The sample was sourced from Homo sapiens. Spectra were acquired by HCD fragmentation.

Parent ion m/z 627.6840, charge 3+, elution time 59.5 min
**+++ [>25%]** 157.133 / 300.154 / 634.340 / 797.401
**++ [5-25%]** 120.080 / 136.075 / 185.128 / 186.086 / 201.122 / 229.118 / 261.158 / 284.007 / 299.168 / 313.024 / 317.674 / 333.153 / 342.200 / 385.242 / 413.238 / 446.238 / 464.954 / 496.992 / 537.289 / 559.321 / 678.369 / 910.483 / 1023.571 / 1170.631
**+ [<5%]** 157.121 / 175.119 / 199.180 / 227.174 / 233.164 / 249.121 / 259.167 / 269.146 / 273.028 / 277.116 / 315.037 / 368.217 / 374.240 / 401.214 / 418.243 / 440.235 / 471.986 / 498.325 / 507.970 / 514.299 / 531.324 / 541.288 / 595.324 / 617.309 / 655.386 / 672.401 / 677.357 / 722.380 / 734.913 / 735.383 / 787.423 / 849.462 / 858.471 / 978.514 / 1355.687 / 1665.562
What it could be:
1) ALDLLGQFLLYPPHQR, 99%
PTMs: none
Molecular formula: C89H137N23O22
Calculated mass: 1880.0309 Da
Precursor error: -0.4 ppm
Protein match: Cyclin-dependent kinase 20 (CDK20, Q8IZL9)
Location: 261-276
Precursor neutral mass: 1880.030 Da
Order taken from the database: A1-L2, G6-Q7, H14-Q15
Explained peaks:
y5 634.340
b3 300.154
a2 157.133
y6 797.401
y7 910.483
b2 185.128
y5++ 317.674
y4 537.289
y8 1023.571
LD internal 229.118
b4 413.238
LD-CO internal 201.122
immonium Y 136.075
GQF internal 333.153
GQ internal 186.086
LGQF internal 446.238
LDL internal 342.200
immonium F 120.080
y9 1170.631
a4 385.242
LGQ internal 299.168
FL internal 261.158
y11++ 678.369
y1 175.119
y5-NH3 617.309
LL-CO internal 199.180
FLL internal 374.240
LL internal 227.174
FL-CO internal 233.164
b8 858.471
y12++ 734.913
y3 440.235
y4++ 269.146